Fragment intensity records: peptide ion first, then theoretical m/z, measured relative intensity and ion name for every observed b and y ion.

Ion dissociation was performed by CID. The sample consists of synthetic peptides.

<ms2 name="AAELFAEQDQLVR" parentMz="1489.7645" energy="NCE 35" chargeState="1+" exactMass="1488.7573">
<mz_array>515.330 532.277 603.314 630.357 732.356 758.416 860.415 887.458 958.495 975.442 1103.500 1105.564 1216.584 1218.648 1315.653 1347.690 1418.727</mz_array>
<intensity_array>71 3 4 5 6 42 4 5 11 5 5 11 11 100 4 12 2</intensity_array>
<label>"y4" "b5" "b6" "y5" "b7" "y6" "b8" "y7" "y8" "b9" "b10" "y9" "b11" "y10" "b12" "y11" "y12"</label>
</ms2>

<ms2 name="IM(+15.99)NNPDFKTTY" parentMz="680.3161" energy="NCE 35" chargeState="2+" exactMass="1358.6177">
<mz_array>261.127 283.129 330.174 375.170 384.177 436.213 488.731 489.213 512.271 539.255 550.256 586.265 589.779 623.774 659.340 701.292 774.367 848.361 871.420 976.456 985.463 1077.503 1099.505 1178.551</mz_array>
<intensity_array>25 28 3 8 10 5 12 68 40 18 10 5 92 15 43 25 5 27 100 25 12 38 50 12</intensity_array>
<label>"b2" "y2" "y5++" "b3" "y3" "y7++" "b8++" "b4" "y4" "b9++" "y9++" "b5" "b10++" "y10++" "y5" "b6" "y6" "b7" "y7" "b8" "y8" "b9" "y9" "b10"</label>
</ms2>

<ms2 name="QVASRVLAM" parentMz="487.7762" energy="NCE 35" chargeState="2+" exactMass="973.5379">
<mz_array>150.058 221.095 228.134 334.180 374.213 377.732 413.251 433.248 589.349 676.381 747.418 754.457 825.494</mz_array>
<intensity_array>43 100 29 29 29 14 71 14 14 14 71 43 29</intensity_array>
<label>"y1" "y2" "b2" "y3" "y7++" "b7++" "b8++" "y4" "y5" "y6" "y7" "b7" "b8"</label>
</ms2>

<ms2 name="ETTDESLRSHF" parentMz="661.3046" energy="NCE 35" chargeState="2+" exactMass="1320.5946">
<mz_array>231.098 303.145 332.145 373.701 390.177 438.222 447.172 466.720 495.736 510.236 546.278 576.215 578.765 596.783 746.394 776.331 875.437 932.432 990.464 1019.464 1091.512 1156.523</mz_array>
<intensity_array>5 6 1 3 8 14 6 3 28 3 45 4 100 13 17 1 15 9 10 9 6 1</intensity_array>
<label>"b2" "y2" "b3" "y6++" "y3" "y7++" "b4" "b8++" "y8++" "b9++" "y4" "b5" "b10++" "y10++" "y6" "b7" "y7" "b8" "y8" "b9" "y9" "b10"</label>
</ms2>

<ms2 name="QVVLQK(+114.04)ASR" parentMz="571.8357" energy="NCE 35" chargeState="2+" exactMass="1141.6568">
<mz_array>175.119 228.134 262.151 327.203 333.188 352.196 408.738 440.287 441.264 458.272 484.780 507.806 575.326 703.385 810.483 816.469 881.520 915.537 968.552 1014.605</mz_array>
<intensity_array>11 14 38 15 53 10 81 13 3 87 9 9 70 100 7 62 11 63 7 2</intensity_array>
<label>"y1" "b2" "y2" "b3" "y3" "y5++" "y6++" "b4" "b7++" "y7++" "b8++" "y8++" "y4" "y5" "b6" "y6" "b7" "y7" "b8" "y8"</label>
</ms2>

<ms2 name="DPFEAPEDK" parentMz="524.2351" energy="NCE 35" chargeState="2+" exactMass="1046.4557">
<mz_array>213.087 262.140 280.140 344.661 360.155 391.182 418.195 466.722 488.235 489.198 559.272 560.235 657.288 688.315 786.330 835.383 901.357</mz_array>
<intensity_array>18 26 4 5 33 8 61 67 77 81 100 81 75 64 25 37 15</intensity_array>
<label>"b2" "y2" "y5++" "y6++" "b3" "y3" "y7++" "y8++" "y4" "b4" "y5" "b5" "b6" "y6" "b7" "y7" "b8"</label>
</ms2>

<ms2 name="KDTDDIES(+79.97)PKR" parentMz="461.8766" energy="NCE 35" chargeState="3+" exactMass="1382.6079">
<mz_array>173.092 175.119 200.637 230.606 244.129 284.136 288.119 303.214 344.661 345.177 348.657 400.267 405.199 409.182 462.713 492.682 520.226 541.208 567.265 570.750 575.231 605.255 628.264 688.315 696.308 809.392 817.357 984.356 1039.446</mz_array>
<intensity_array>5 19 40 4 20 20 1 14 2 6 9 33 75 9 2 3 14 8 30 80 62 13 100 10 10 2 6 1 1</intensity_array>
<label>"b3++" "y1" "y3++" "b4++" "b2" "y4++" "b5++" "y2" "b6++" "b3" "y5++" "y3" "y6++" "b7++" "y7++" "b8++" "y8++" "b9++" "y4" "y9++" "b5" "b10++" "y10++" "b6" "y5" "y6" "b7" "b8" "y8"</label>
</ms2>

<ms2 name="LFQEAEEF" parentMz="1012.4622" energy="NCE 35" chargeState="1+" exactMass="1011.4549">
<mz_array>389.218 424.171 518.261 589.298 624.251 718.341 752.310 847.383</mz_array>
<intensity_array>2 1 6 18 3 33 8 100</intensity_array>
<label>"b3" "y3" "b4" "b5" "y5" "b6" "y6" "b7"</label>
</ms2>

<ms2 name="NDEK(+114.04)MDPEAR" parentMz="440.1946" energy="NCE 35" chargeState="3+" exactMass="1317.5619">
<mz_array>175.119 230.077 236.629 246.156 294.143 301.132 359.120 359.663 366.653 375.199 424.166 472.251 480.732 537.214 545.253 572.732 587.278 601.258 602.767 718.319 732.298 847.325</mz_array>
<intensity_array>3 9 85 11 23 3 5 9 13 13 100 89 10 11 16 2 21 8 29 2 5 21</intensity_array>
<label>"y1" "b2" "y4++" "y2" "y5++" "b4++" "b3" "y6++" "b5++" "y3" "b6++" "y4" "y7++" "b8++" "y8++" "b9++" "y5" "b4" "y9++" "y6" "b5" "b6"</label>
</ms2>

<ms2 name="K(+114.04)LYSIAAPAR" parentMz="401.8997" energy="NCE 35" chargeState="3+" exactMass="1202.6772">
<mz_array>172.108 175.119 207.627 243.145 246.156 260.150 299.687 303.666 343.209 356.229 360.208 395.727 414.246 424.735 431.245 485.283 519.293 606.325 719.409 790.446 861.483</mz_array>
<intensity_array>23 2 13 36 5 4 3 5 100 4 17 8 45 1 67 58 2 15 30 13 3</intensity_array>
<label>"y3++" "y1" "y4++" "y5++" "y2" "b3++" "y6++" "b4++" "y3" "b2" "b5++" "b6++" "y4" "y8++" "b7++" "y5" "b3" "b4" "b5" "b6" "b7"</label>
</ms2>